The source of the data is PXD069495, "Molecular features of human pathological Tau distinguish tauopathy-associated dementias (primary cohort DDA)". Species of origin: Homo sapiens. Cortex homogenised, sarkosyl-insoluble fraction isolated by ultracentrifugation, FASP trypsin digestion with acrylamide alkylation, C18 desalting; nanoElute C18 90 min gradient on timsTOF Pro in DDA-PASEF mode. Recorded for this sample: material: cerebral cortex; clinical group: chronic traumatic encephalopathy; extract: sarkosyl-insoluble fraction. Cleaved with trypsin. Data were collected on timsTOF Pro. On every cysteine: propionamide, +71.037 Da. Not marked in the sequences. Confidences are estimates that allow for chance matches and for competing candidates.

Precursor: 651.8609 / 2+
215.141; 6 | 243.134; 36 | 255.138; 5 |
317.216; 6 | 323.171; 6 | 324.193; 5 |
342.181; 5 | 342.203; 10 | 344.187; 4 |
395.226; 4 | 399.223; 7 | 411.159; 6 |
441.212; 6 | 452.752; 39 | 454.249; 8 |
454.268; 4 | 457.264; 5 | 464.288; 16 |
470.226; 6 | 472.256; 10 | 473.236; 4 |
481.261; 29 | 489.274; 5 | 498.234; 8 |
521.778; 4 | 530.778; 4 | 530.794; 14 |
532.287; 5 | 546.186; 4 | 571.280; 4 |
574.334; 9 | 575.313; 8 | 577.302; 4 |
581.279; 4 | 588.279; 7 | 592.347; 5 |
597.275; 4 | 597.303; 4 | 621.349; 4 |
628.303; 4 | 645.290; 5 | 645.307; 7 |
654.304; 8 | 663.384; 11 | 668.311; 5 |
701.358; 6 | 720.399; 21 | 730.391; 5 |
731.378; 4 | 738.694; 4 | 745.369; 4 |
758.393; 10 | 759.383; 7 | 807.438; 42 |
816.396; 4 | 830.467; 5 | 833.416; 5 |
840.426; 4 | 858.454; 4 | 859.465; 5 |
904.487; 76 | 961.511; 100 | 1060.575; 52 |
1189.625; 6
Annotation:
- 215.141: a2
- 243.134: b2
- 317.216: y3
- 324.193: b3-18
- 342.203: b3
- 399.223: b4
- 441.212: int(PSGAQ)
- 452.752: y9^2
- 464.288: y4
- 472.256: y10-18^2
- 481.261: y10^2
- 530.794: y11^2
- 588.279: int(PSGAQF)
- 592.347: y5
- 663.384: y6
- 720.399: y7
- 807.438: y8
- 904.487: y9
- 961.511: y10
- 1060.575: y11
- 1189.625: y12
Match: IEVGPSGAQFLGK
Confidence in the match: high
PTMs: none
Intensity explained: 69%
Backbone bonds with an ion: 10 of 12
Protein: Ankyrin-2 (ANK2, Q01484)
Organism: Homo sapiens
Specificity: one end was not made by the enzyme
Order not fixed by the main ion series: L11-K13